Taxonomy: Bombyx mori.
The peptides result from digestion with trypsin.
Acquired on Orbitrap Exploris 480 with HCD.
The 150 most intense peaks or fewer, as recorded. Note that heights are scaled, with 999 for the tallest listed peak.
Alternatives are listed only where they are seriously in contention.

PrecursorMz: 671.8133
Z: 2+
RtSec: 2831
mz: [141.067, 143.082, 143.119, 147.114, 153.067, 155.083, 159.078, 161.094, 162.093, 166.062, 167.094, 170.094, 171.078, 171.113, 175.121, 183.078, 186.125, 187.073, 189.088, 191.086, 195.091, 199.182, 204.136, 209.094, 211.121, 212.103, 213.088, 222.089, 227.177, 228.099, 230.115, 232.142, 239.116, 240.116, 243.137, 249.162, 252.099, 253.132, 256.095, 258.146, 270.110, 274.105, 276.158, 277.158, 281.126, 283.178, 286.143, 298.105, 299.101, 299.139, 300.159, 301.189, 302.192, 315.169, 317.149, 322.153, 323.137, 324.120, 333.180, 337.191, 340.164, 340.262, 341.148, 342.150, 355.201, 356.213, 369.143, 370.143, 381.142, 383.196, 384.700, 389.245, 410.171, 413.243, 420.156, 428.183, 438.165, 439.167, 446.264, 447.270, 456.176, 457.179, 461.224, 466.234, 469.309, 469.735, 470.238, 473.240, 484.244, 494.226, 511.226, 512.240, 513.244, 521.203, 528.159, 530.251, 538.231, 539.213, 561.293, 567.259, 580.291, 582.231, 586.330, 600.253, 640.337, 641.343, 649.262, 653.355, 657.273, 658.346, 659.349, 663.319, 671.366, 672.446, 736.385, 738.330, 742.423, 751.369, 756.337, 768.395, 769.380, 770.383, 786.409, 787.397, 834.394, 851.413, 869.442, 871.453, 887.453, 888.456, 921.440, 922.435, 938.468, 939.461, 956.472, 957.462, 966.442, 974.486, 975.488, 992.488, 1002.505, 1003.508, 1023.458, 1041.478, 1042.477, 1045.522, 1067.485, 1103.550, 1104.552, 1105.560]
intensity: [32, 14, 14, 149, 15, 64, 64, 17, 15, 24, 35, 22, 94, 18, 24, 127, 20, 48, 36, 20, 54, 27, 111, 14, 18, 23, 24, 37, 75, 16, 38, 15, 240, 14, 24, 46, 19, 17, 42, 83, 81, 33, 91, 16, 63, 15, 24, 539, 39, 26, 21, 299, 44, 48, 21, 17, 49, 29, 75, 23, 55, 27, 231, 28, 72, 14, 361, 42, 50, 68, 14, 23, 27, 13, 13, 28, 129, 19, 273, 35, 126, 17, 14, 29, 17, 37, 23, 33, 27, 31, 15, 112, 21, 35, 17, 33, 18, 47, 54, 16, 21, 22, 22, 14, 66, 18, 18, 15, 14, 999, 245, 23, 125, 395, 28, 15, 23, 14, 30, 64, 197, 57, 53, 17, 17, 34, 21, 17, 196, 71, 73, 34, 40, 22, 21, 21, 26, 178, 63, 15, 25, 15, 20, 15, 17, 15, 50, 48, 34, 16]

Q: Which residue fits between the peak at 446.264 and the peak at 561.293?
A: Subtraction gives 115.029, which matches the residue mass of aspartate (D) (115.027).

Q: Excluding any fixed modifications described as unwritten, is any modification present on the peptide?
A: Yes. The peptide carries the following: cyclisation to pyroglutamate on the N-terminus.

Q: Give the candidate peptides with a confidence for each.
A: {"[Gln->pyro-Glu]-QADASTQPDGLEK": "near certain"}

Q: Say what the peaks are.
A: 141.07 -> internal AS-H2O, 143.12 -> internal GL-CO, 147.11 -> y1, 155.08 -> a2, 159.08 -> internal AS, 161.09 -> internal ST-CO, 171.08 -> internal ST-H2O, 171.11 -> internal GL, 183.08 -> b2, 187.07 -> internal AD, 189.09 -> internal ST, 212.10 -> internal TQ-H2O, 213.09 -> internal PD, 230.12 -> internal TQ, 243.14 -> internal LE, 256.10 -> internal DAS-H2O, 258.15 -> y2-H2O, 270.11 -> a3, 274.11 -> internal DAS, 276.16 -> y2, 277.16 -> y2 isotope, 286.14 -> internal DGL, 298.11 -> b3, 299.14 -> internal STQ-H2O, 300.16 -> internal GLE, 317.15 -> internal STQ, 341.15 -> a4, 342.15 -> a4 isotope, 369.14 -> b4, 370.14 -> b4 isotope, 383.20 -> internal PDGL, 384.70 -> y7-H2O^2+, 389.25 -> y3, 428.18 -> a5, 438.17 -> b5-H2O, 439.17 -> b5-H2O isotope, 446.26 -> y4, 447.27 -> y4 isotope, 456.18 -> b5, 457.18 -> b5 isotope, 512.24 -> internal PDGLE, 513.24 -> internal PDGLE isotope, 539.21 -> b6-H2O, 561.29 -> y5, 640.34 -> y6-H2O, 641.34 -> y6-H2O isotope, 658.35 -> y6, 659.35 -> y6 isotope, 768.40 -> y7-H2O, 769.38 -> y7-NH3, 770.38 -> y7-NH3 isotope, 786.41 -> y7, 869.44 -> y8-H2O, 887.45 -> y8, 888.46 -> y8 isotope, 956.47 -> y9-H2O, 957.46 -> y9-NH3, 974.49 -> y9, 975.49 -> y9 isotope, 1045.52 -> y10